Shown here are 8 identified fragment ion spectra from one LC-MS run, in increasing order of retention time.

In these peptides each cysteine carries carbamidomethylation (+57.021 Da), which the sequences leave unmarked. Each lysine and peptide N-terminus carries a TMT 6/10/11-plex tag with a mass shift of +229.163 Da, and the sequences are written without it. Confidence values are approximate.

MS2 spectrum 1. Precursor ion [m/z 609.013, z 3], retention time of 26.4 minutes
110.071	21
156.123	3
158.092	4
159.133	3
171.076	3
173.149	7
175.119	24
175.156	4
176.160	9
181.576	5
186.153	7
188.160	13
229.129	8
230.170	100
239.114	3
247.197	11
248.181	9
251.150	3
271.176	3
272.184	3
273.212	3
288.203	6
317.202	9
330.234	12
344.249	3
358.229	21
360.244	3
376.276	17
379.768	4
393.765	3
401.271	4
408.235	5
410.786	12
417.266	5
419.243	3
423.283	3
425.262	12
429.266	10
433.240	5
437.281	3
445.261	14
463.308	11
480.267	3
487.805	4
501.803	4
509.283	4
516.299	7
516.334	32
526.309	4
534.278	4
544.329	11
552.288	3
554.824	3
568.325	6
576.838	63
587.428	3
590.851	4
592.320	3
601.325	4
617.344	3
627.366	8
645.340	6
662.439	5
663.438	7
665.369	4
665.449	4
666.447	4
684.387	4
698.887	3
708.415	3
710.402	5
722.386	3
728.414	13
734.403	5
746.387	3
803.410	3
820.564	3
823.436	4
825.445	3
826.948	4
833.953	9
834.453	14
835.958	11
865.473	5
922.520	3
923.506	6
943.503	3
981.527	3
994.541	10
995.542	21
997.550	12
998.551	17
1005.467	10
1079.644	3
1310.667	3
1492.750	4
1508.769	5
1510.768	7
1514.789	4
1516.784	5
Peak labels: 376.276 y1 +K, 820.564 y3 +SK, 410.786 y3^2, 1079.644 y6 +GSD, 590.851 y7^2 +T, 698.887 y9^2 +SE, 734.403 y10^2 +A, 358.229 b1 +Q, 429.266 b2 +A, 516.299 b3 +S, 645.340 b4 +E, 746.387 b5 +T, 803.410 b6 +G, 1005.467 b8 +SD, 330.234 a1, 401.271 a2, 617.344 a4, 230.170 tag ion
First choice: QASETGSDSKK
Chance of being right: 90%
Monoisotopic mass: 1824.0197 Da
Bond coverage: 8 of 10
Protein match: Protocadherin 1 (Pcdh1, F7BJK1)
Position in protein: 283-293

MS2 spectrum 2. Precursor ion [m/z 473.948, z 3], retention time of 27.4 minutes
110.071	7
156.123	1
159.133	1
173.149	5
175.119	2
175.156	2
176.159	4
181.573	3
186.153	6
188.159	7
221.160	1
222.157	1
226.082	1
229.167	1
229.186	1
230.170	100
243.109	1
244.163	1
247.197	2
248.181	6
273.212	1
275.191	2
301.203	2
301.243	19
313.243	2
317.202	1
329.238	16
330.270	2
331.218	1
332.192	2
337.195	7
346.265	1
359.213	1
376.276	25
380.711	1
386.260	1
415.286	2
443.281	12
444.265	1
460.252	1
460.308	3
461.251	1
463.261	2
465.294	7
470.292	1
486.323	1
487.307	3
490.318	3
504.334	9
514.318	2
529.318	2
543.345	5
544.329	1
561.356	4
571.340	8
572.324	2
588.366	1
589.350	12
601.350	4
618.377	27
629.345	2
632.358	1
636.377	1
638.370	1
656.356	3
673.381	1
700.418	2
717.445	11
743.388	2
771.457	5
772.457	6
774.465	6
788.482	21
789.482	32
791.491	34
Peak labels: 376.276 y1 +K, 490.318 y2 +N, 561.356 y3 +A, 331.218 b1 +T, 244.163 b2^2 +R, 673.381 b4 +AD, 337.195 b4^2, 380.711 b5^2 +S, 543.345 y3-H2O, 544.329 y3-NH3, 470.292 b2-NH3, 656.356 b4-NH3, 743.388 b5-NH3, 230.170 tag ion
First choice: TRADSVANK
Chance of being right: 90%
Monoisotopic mass: 1418.8247 Da
Bond coverage: 7 of 8
Protein match: OTU domain-containing protein 7A (Otud7a, Q8R554)
Position in protein: 511-519

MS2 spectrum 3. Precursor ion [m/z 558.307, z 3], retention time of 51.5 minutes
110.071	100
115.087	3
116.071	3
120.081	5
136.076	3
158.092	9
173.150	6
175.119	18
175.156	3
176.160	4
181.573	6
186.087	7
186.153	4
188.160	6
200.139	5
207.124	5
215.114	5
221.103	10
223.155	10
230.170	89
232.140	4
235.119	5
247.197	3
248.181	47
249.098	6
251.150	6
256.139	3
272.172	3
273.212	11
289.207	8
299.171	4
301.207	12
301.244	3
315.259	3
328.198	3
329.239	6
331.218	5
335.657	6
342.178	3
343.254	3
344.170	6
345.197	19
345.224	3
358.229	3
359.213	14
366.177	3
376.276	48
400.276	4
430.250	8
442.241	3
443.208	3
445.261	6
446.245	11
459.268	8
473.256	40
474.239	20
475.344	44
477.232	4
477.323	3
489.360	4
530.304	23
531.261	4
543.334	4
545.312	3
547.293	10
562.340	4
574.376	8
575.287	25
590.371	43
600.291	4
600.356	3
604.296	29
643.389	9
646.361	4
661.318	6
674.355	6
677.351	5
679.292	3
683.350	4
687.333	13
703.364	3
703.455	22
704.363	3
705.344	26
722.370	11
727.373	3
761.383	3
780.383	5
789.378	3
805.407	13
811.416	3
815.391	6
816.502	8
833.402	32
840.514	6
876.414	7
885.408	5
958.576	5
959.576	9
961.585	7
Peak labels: 376.276 y1 +K, 475.344 y2 +V, 590.371 y3 +D, 703.455 y4 +L, 840.514 y5 +H, 359.213 b1 +E, 473.256 b2 +N, 604.296 b3 +M, 705.344 b4 +T, 833.402 b5 +Q, 687.333 b4-H2O, 815.391 b5-H2O, 331.218 a1, 445.261 a2, 677.351 a4, 805.407 a5, 366.177 int(HLD), 110.071 H immonium, 230.170 tag ion
First choice: ENMTQHLDVK
Chance of being right: 99%
Monoisotopic mass: 1671.9020 Da
Bond coverage: 9 of 9
Protein match: Calcium-transporting ATPase (Atp2b4, E9Q828)
Position in protein: 1122-1131

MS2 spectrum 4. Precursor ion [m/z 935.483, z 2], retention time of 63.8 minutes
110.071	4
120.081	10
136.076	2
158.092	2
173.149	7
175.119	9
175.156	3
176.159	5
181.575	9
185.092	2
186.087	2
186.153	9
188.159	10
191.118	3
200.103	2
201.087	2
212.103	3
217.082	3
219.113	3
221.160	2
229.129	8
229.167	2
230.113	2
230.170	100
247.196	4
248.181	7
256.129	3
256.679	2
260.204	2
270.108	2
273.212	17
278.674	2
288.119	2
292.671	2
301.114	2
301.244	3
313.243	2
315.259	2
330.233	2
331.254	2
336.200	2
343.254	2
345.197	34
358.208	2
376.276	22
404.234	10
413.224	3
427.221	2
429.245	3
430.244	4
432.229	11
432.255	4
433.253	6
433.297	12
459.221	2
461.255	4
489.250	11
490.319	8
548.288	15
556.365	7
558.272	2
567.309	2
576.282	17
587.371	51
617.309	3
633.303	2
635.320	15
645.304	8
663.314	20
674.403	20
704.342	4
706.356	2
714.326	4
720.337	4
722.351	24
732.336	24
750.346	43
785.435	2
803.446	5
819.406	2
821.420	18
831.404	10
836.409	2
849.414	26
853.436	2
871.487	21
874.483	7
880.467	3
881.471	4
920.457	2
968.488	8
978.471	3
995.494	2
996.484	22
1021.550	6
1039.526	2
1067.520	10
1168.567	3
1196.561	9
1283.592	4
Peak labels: 376.276 y1 +K, 433.297 y2 +G, 490.319 y3 +G, 587.371 y4 +P, 674.403 y5 +S, 803.446 y6 +E, 874.483 y7 +A, 1021.550 y8 +F, 345.197 b1 +D, 432.229 b2 +S, 489.250 b3 +G, 576.282 b4 +S, 663.314 b5 +S, 750.346 b6 +S, 849.414 b7 +V, 996.484 b8 +F, 1067.520 b9 +A, 1196.561 b10 +E, 1283.592 b11 +S, 785.435 y6-H2O, 558.272 b4-H2O, 645.304 b5-H2O, 732.336 b6-H2O, 831.404 b7-H2O, 978.471 b8-H2O, 404.234 a2, 461.255 a3, 548.288 a4, 635.320 a5, 722.351 a6, 821.420 a7, 968.488 a8, 1039.526 a9, 1168.567 a10, 185.092 int(SP), 191.118 int(FA-CO), 201.087 int(AE), 212.103 int(PGG), 217.082 int(ES), 219.113 int(FA), 270.108 int(AES-H2O), 288.119 int(AES), 120.081 F immonium, 230.170 tag ion
First choice: DSGSSSVFAESPGGK
Chance of being right: 99%
Monoisotopic mass: 1868.9522 Da
Bond coverage: 14 of 14
Protein match: SRC kinase signaling inhibitor 1 (Srcin1, Q9QWI6)
Position in protein: 578-592

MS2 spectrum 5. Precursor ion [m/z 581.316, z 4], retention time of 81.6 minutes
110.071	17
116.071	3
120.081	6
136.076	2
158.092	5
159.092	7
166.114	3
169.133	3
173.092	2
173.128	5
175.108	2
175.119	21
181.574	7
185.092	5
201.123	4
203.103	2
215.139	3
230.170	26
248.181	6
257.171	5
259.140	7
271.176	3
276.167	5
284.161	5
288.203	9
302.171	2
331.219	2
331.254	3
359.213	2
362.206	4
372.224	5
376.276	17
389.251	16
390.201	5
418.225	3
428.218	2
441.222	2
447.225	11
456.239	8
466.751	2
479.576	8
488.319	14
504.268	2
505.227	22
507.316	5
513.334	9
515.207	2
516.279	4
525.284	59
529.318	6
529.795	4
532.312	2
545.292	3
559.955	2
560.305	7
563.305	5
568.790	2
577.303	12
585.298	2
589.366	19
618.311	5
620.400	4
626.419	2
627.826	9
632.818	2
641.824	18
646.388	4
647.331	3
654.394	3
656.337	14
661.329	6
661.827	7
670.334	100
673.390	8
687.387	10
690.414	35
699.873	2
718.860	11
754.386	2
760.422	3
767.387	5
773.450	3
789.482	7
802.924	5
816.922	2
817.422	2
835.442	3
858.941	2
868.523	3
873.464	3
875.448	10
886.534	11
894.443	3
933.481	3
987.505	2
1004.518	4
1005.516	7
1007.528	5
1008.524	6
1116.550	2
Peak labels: 175.119 y1 +R, 276.167 y2 +T, 389.251 y3 +L, 488.319 y4 +V, 589.366 y5 +T, 690.414 y6 +T, 789.482 y7 +V, 886.534 y8 +P, 390.201 b1 +C, 505.227 b2 +D, 618.311 b3 +L, 456.239 b5^2 +HR, 577.303 b7^2 +LE, 641.824 b8^2 +E, 428.218 b8^3, 670.334 b9^2 +G, 447.225 b9^3, 718.860 b10^2 +P, 479.576 b10^3, 767.387 b11^2 +P, 816.922 b12^2 +V, 158.092 y1-NH3, 259.140 y2-NH3, 372.224 y3-NH3, 673.390 y6-NH3, 868.523 y8-H2O, 894.443 b5-NH3, 1007.528 b6-NH3, 504.268 b6-NH3^2, 568.790 b7-NH3^2, 632.818 b8-H2O^2, 661.329 b9-H2O^2, 661.827 b9-NH3^2, 362.206 a1, 173.128 int(VT-CO), 175.108 int(TT-CO), 185.092 int(TT-H2O), 201.123 int(VT), 203.103 int(TT), 215.139 int(LT), 284.161 int(VTT-H2O), 302.171 int(VTT), 110.071 H immonium, 230.170 tag ion, 817.422 b12^2+i, 1008.524 b6-NH3+i
First choice: CDLHRLEEGPPVTTVLTR
Chance of being right: 99%
Monoisotopic mass: 2321.2365 Da
Bond coverage: 15 of 17
Protein match: Pyruvate dehydrogenase E1 component subunit alpha, somatic form, mitochondrial (Pdha1, P35486)
Position in protein: 41-58

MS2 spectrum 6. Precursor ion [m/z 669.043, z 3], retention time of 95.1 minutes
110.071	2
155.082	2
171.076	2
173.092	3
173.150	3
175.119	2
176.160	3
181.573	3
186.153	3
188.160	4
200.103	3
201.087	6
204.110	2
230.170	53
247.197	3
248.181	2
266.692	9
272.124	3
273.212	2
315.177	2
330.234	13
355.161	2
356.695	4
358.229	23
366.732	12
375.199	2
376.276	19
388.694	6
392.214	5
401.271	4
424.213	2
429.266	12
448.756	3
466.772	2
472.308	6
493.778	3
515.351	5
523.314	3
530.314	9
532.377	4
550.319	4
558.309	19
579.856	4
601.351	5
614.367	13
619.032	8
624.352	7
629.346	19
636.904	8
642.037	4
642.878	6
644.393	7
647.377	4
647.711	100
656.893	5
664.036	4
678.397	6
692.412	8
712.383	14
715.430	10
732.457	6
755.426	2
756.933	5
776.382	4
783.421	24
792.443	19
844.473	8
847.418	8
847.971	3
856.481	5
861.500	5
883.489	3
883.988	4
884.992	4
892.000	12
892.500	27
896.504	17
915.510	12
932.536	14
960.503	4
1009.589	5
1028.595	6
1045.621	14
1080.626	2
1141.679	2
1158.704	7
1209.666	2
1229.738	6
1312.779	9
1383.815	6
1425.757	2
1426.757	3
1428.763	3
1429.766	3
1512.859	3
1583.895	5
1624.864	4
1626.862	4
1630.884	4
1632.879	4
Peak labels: 376.276 y1 +K, 532.377 y2 +R, 266.692 y2^2, 732.457 y4 +AE, 366.732 y4^2, 861.500 y5 +E, 932.536 y6 +A, 466.772 y6^2, 1045.621 y7 +L, 523.314 y7^2, 1158.704 y8 +L, 579.856 y8^2, 1229.738 y9 +A, 358.229 b1 +Q, 429.266 b2 +A, 558.309 b3 +E, 629.346 b4 +A, 776.382 b5 +M[+15.9949], 847.418 b6 +A, 960.503 b7 +L, 515.351 y2-NH3, 644.393 y3-NH3, 715.430 y4-NH3, 844.473 y5-NH3, 915.510 y6-NH3, 1028.595 y7-NH3, 1141.679 y8-NH3, 1312.779 y10-CH4SO, 1383.815 y11-CH4SO, 1512.859 y12-CH4SO, 1583.895 y13-CH4SO, 712.383 b5-CH4SO, 783.421 b6-CH4SO, 896.504 b7-CH4SO, 1009.589 b8-CH4SO, 1080.626 b9-CH4SO, 1209.666 b10-CH4SO, 330.234 a1, 401.271 a2, 530.314 a3, 601.351 a4, 647.711 precursor-CH4SO^3, 272.124 int(AEA), 230.170 tag ion
First choice: QAEAM[+15.9949]ALLAEAERK
Chance of being right: 99%
Monoisotopic mass: 2004.1080 Da
Bond coverage: 12 of 13
Protein match: Alpha-soluble NSF attachment protein (Napa, Q9DB05)
Position in protein: 7-20

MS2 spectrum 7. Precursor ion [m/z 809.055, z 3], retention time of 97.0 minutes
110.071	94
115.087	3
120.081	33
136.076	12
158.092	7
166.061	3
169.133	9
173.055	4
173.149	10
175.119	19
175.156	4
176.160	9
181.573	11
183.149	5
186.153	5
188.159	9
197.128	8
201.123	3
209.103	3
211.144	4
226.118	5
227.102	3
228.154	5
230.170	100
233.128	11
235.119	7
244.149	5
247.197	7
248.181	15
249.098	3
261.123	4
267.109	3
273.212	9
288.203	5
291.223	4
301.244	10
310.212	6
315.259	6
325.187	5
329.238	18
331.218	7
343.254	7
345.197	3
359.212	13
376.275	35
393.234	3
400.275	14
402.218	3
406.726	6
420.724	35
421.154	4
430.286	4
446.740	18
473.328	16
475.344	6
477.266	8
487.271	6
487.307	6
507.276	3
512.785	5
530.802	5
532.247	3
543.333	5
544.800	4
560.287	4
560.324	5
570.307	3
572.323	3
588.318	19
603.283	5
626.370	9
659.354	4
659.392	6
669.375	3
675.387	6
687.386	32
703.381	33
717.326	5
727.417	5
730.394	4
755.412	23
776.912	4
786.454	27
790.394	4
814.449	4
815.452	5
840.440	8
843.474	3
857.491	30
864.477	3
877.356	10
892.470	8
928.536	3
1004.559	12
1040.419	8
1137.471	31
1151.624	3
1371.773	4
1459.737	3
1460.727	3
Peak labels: 175.119 y1 +R, 532.247 y6, 603.283 y7 +A, 717.326 y8 +N, 877.356 y9 +C, 1040.419 y10 +Y, 1137.471 y11 +P, 359.212 b1 +E, 487.271 b2 +Q, 588.318 b3 +T, 687.386 b4 +V, 786.454 b5 +V, 857.491 b6 +A, 1004.559 b7 +F, 1151.624 b8 +F, 158.092 y1-NH3, 570.307 b3-H2O, 669.375 b4-H2O, 331.218 a1, 560.324 a3, 659.392 a4, 421.154 int(PYC), 110.071 H immonium, 120.081 F immonium, 136.076 Y immonium, 230.170 tag ion
First choice: EQTVVAFFHPYCNAGGGGER
Chance of being right: 99%
Monoisotopic mass: 2424.1484 Da
Bond coverage: 15 of 19
Protein match: GDP-Man:Man(3)GlcNAc(2)-PP-Dol alpha-1,2-mannosyltransferase (Alg11, Q3TZM9)
Position in protein: 61-80

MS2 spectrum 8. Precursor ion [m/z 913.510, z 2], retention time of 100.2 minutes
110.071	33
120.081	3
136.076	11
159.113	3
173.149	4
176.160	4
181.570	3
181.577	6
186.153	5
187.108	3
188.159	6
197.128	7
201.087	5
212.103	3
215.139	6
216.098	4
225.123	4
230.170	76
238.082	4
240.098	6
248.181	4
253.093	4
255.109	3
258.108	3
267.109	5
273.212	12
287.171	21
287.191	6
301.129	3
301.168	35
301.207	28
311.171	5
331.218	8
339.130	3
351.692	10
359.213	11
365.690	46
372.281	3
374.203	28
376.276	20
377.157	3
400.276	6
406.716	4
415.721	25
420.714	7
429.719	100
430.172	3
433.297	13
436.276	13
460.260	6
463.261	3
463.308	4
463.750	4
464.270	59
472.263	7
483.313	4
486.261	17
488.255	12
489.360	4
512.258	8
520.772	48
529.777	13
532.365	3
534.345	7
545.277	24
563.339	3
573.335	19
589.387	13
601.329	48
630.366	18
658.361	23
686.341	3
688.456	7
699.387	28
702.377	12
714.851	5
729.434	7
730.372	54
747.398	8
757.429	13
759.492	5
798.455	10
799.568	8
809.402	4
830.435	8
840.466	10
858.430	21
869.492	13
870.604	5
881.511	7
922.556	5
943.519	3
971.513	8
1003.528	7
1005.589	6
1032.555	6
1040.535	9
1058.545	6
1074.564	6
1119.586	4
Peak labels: 376.276 y1 +K, 433.297 y2 +G, 532.365 y3 +V, 589.387 y4 +G, 688.456 y5 +V, 759.492 y6 +A, 922.556 y7 +Y, 359.213 b1 +E, 488.255 b2 +E, 545.277 b3 +G, 658.361 b4 +I, 757.429 b5 +V, 1005.589 y8-CH4SO, 840.466 b6-CH4SO, 1003.528 b7-CH4SO, 1074.564 b8-CH4SO, 331.218 a1, 460.260 a2, 630.366 a4, 729.434 a5, 881.511 precursor-CH4SO^2, 136.076 Y immonium, 230.170 tag ion
First choice: EEGIVM[+15.9949]YAVGVGK
Chance of being right: 90%
Monoisotopic mass: 1825.0061 Da
Bond coverage: 12 of 12
Protein match: Matrilin-4 (Matn4, O89029)
Position in protein: 517-529

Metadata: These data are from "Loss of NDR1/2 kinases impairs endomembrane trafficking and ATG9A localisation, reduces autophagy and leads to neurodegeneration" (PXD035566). The sample was obtained from Mus musculus. Experimental condition: strain: C57BL/6J background; material: hippocampus; time: postnatal day 20; extract: total proteome (phospho-enrichment flow-through), high-pH reversed-phase fraction; tmt mix: 5 control and 5 Ndr1/2 double knockout hippocampi; fraction: high-pH fraction 4. Cleavage enzyme: trypsin. Data were collected with HCD fragmentation on Orbitrap Eclipse.